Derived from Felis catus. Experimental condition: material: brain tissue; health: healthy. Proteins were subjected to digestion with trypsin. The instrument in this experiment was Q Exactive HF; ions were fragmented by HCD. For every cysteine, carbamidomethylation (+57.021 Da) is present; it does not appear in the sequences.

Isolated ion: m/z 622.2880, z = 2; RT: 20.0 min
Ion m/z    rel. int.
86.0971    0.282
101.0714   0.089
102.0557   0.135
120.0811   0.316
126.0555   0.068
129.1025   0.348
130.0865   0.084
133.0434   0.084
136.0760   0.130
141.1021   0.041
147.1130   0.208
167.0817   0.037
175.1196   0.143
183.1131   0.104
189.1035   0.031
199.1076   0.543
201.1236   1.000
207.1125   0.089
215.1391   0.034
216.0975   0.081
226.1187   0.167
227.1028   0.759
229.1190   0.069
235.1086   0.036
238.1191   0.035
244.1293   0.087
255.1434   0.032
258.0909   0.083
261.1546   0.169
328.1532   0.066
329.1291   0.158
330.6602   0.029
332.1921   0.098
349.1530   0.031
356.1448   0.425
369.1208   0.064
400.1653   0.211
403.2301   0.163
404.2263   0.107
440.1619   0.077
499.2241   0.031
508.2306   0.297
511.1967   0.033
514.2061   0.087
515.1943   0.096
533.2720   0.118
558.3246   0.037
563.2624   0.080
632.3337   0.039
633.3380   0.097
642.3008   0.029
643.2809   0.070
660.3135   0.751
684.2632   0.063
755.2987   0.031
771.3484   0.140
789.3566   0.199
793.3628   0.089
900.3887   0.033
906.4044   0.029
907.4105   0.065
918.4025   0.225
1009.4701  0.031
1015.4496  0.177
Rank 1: DLPEEPCAANK (0.99)
Matched intensity: 74%
Bond coverage: 9 of 10
Organism: Felis catus
Measured neutral mass: 1242.561 Da
Annotation:
201.1236,a2
227.1028,PE internal
660.3135,y6
199.1076,PE-CO internal
356.1448,PEE internal
129.1025,y1-H2O
508.2306,y9++
86.0971,imm(L/I)
918.4025,y8
400.1653,PCAA internal
147.1130,y1
789.3566,y7
1015.4496,y9
261.1546,y2
403.2301,y4
329.1291,PCA internal
771.3484,y7-H2O
102.0557,imm(E)
332.1921,y3
244.1293,y2-NH3
514.2061,PCAAN internal
133.0434,imm(C(cam))
130.0865,y1-NH3
258.0909,PC internal
563.2624,y5
643.2809,y6-NH3
229.1190,b2
684.2632,PEEPCA internal
900.3887,y8-H2O
499.2241,y9-H2O++
330.6602,y6++